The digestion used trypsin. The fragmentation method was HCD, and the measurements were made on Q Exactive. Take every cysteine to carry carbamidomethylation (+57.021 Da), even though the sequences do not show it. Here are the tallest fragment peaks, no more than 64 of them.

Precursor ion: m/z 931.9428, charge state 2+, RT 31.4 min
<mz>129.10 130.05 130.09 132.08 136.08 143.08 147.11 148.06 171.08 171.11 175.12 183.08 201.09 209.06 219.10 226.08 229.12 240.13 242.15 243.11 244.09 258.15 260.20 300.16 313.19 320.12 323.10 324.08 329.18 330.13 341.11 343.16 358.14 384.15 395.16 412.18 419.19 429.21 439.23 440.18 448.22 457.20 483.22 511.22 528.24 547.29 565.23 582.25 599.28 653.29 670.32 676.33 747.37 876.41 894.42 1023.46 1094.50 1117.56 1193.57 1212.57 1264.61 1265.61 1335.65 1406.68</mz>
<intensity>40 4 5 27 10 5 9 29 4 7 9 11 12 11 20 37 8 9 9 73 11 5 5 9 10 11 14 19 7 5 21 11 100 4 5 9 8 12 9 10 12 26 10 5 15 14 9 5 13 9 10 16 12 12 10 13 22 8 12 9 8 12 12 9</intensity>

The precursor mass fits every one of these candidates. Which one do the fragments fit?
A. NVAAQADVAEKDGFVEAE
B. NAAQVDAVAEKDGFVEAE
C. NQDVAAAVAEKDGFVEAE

(C)

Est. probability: 99%
Peak assignments: 130.05 = y1-H2O, 143.08 = int AA, 148.06 = y1, 171.11 = int VA, 201.09 = y2-H2O, 219.10 = y2, 226.08 = b2-NH3, 229.12 = int VE, 240.13 = int EK-H2O, 242.15 = int VAA, 243.11 = b2, 244.09 = int QD, 258.15 = int EK, 300.16 = int VAE, 313.19 = int VAAA, 320.12 = int DGF, 329.18 = int AEK, 330.13 = y3-H2O, 341.11 = b3-NH3, 343.16 = int QDV, 358.14 = b3, 419.19 = int DGFV, 429.21 = a4, 440.18 = b4-NH3, 448.22 = int KDGF, 457.20 = b4, 511.22 = b5-NH3, 528.24 = b5, 582.25 = b6-NH3, 599.28 = b6, 653.29 = b7-NH3, 670.32 = b7, 876.41 = y8-H2O, 894.42 = y8, 1023.46 = y9, 1094.50 = y10, 1193.57 = y11, 1264.61 = y12, 1265.61 = y12 isotope, 1335.65 = y13, 1406.68 = y14